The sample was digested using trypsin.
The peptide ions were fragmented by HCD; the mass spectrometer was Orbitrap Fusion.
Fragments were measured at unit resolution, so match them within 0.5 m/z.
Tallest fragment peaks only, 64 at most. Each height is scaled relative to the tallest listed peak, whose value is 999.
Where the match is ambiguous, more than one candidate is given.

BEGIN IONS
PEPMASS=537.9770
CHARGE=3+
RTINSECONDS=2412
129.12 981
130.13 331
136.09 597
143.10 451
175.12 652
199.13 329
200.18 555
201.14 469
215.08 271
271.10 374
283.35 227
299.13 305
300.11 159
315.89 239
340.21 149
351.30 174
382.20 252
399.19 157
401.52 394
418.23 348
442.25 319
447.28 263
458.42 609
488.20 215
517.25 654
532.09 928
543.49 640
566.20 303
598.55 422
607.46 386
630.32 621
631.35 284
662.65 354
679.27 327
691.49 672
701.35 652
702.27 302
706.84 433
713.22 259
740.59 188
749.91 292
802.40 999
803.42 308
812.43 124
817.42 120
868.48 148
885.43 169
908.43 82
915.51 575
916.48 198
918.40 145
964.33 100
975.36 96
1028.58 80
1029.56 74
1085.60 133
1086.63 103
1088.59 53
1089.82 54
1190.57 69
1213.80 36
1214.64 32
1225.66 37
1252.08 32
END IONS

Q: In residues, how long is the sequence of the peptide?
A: Residue count: 15.

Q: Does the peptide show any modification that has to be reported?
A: No, nothing to report.

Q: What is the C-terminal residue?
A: R = arginine.

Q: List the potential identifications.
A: {"QAAQQGIITAIVKDR": "99%"}

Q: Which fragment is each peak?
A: y1 (175.12) | b2 or b4 2+ (200.18) | b3 (271.10) | y5 2+ (315.89) | b7-H2O 2+ (340.21) | y6 2+ (351.30) | b4-NH3 (382.20) | b4 (399.19) | y7 2+ (401.52) | y3 (418.23) | b9-H2O 2+ (447.28) | y8 2+ (458.42) | y4 (517.25) | prec-H2O 3+ (532.09) | y10 2+ (543.49) | b6-H2O (566.20) | y11 2+ (607.46) | y5 (630.32) | y5 M+1 (631.35) | y6 (701.35) | y6 M+1 (702.27) | y13 2+ (706.84) | y7 (802.40) | y7 M+1 (803.42) | y8 (915.51) | y8 M+1 (916.48) | y9 (1028.58) | y10 (1085.60) | y10 M+1 (1086.63) | y11 (1213.80) | y11 M+1 (1214.64)

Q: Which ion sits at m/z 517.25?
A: For m/z 517.25, the assignment is y4: the last 4 residues (VKDR), charge 1+.